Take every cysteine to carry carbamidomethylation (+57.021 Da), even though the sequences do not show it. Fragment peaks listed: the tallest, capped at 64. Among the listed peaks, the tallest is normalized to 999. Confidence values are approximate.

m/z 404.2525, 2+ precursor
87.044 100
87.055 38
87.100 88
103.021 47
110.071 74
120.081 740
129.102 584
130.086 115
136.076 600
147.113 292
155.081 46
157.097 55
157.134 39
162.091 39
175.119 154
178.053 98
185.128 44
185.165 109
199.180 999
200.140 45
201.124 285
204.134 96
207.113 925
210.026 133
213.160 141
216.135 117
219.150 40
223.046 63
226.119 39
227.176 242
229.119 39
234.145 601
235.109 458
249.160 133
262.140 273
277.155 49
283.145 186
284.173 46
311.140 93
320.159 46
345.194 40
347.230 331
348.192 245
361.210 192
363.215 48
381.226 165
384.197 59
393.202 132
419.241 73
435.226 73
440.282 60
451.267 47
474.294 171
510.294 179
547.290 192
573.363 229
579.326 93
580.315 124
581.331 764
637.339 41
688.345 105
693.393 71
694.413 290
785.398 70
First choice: LLAYLSK (high, 99%)
Elemental formula: C39H66N8O10
Matched intensity: 45%
Cleavages seen: 6 of 6
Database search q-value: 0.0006
Source protein: Small ribosomal subunit protein uS15c (rps15, P56805)
Residues whose order the peaks leave open: none
Annotation:
mz,ion
147.113,y1
234.145,y2
347.230,y3
510.294,y4
581.331,y5
694.413,y6
227.176,b2
129.102,y1-H2O
130.086,y1-NH3
216.135,y2-H2O
199.180,a2
348.192,LAY internal
435.226,AYLS internal
136.076,immonium Y

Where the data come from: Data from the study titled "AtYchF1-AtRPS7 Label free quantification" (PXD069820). The sample was obtained from Arabidopsis thaliana. Recorded for this sample: material: whole seedlings; time: 11 days old. The sample was digested using trypsin. Fragmentation was carried out by HCD, with Orbitrap Fusion Lumos as the instrument.